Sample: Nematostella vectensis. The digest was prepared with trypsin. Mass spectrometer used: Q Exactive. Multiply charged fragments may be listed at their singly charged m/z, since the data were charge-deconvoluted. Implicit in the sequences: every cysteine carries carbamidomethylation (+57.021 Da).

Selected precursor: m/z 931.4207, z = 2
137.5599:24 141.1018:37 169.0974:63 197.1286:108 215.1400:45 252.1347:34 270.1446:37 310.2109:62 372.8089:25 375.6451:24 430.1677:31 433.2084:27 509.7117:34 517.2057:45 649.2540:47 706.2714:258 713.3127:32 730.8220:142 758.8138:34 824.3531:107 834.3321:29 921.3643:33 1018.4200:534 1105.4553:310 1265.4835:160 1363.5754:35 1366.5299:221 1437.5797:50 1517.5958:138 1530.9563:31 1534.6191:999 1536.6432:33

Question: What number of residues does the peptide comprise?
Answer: 17 residues.

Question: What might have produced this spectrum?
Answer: LTLPATCSPSQGPCCGR, probability 99%

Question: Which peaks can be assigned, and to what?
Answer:
141.1018: PA-CO internal
169.0974: PA internal
197.1286: b2-H2O
215.1400: b2
252.1347: PAT-H2O internal
270.1446: PAT internal
310.2109: b3-H2O
509.7117: y9^2
517.2057: PATCS internal
649.2540: y5
706.2714: y6
758.8138: y14-H2O^2
824.3531: y15^2
834.3321: y7
921.3643: y8
1018.4200: y9
1105.4553: y10
1265.4835: y11
1366.5299: y12
1437.5797: y13
1517.5958: y14-NH3
1534.6191: y14